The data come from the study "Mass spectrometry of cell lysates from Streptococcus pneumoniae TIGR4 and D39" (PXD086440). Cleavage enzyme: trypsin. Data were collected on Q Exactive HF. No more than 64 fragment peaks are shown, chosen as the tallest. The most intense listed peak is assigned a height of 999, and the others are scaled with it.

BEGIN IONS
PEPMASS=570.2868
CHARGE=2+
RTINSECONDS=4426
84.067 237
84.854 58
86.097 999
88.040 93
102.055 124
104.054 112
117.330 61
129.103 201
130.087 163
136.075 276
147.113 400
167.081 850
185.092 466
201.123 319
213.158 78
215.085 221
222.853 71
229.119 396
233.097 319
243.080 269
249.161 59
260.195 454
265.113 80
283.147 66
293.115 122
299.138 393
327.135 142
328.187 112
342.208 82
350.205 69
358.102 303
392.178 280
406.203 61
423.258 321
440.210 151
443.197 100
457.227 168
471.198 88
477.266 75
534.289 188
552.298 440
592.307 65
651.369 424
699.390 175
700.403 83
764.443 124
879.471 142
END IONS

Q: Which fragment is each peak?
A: y1 (147.113), y2 (260.195), y3 (423.258), y4 (552.298), y5 (651.369), y6 (764.443), y7 (879.471), y1-H2O (129.103), y1-NH3 (130.087), y4-H2O (534.289), b2-H2O (243.080), b3-H2O (358.102), a1 (102.055), a2 (233.097), DL-CO internal (201.123), LV internal (213.158), DL internal (229.119), DLV internal (328.187), VEY internal (392.178), DLVE internal (457.227), imm L/I (86.097), imm M (104.054), imm Y (136.075)

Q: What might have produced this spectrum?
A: EMDLVEYLK (very strong, 99%)

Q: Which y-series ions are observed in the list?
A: y1, y2, y3, y4, y5, y6 and y7.

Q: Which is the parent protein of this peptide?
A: Isoleucine--tRNA ligase (ileS, Q04JB0, Streptococcus pneumoniae), residues 114 to 122.

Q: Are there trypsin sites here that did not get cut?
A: Missed sites: 0.

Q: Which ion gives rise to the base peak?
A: The peak at m/z 86.097 belongs to imm L/I, i.e. the immonium ion of leucine or isoleucine.